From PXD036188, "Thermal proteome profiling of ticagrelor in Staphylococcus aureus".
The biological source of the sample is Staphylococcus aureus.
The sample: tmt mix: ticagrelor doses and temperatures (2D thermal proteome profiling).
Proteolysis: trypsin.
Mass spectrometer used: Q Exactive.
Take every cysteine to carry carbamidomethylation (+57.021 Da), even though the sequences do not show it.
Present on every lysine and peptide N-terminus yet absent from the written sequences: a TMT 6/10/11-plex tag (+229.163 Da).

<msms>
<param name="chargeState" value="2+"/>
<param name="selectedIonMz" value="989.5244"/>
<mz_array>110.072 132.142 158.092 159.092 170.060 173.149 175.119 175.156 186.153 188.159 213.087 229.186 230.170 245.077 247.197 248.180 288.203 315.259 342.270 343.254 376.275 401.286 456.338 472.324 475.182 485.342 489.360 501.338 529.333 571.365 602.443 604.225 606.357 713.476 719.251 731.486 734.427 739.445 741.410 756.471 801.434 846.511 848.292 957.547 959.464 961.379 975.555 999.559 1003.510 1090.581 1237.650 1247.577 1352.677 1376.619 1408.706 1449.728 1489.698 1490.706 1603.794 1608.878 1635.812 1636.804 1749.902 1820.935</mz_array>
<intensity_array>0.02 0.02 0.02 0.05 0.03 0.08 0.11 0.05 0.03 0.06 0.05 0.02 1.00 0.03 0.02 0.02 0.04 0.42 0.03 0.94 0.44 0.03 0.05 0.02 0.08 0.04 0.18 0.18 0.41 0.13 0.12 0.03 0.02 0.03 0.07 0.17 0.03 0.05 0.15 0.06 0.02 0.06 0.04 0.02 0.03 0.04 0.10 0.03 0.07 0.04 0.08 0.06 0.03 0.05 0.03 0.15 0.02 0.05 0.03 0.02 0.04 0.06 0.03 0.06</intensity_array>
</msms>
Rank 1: LWPDFDEDELIK
Probability: 90%
PTMs: only the fixed ones; Formula: C87[13C]8H142N16[15N]2O27; Monoisotopic mass: 1977.0501 Da; Backbone bonds with an ion: 11 of 11; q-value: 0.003; Source protein: Isoprenyl transferase (uppS, P60476); Protein's organism: Staphylococcus aureus; Neutral mass: 1977.034 Da; Order not shown by the fragments: none
Fragment assignments:
376.275: y1
489.360: y2
602.443: y3
731.486: y4
846.511: y5
975.555: y6
1090.581: y7
1237.650: y8
1352.677: y9
1449.728: y10
1635.812: y11
343.254: b1
529.333: b2
741.410: b4
1003.510: b6
1247.577: b8
1376.619: b9
1489.698: b10
713.476: y4-H2O
957.547: y6-H2O
315.259: a1
501.338: a2
213.087: int(PD)
245.077: int(DE)
475.182: int(PDFD)
604.225: int(PDFDE)
719.251: int(PDFDED)
159.092: imm. W
230.170: tag ion
1636.804: y11 iso1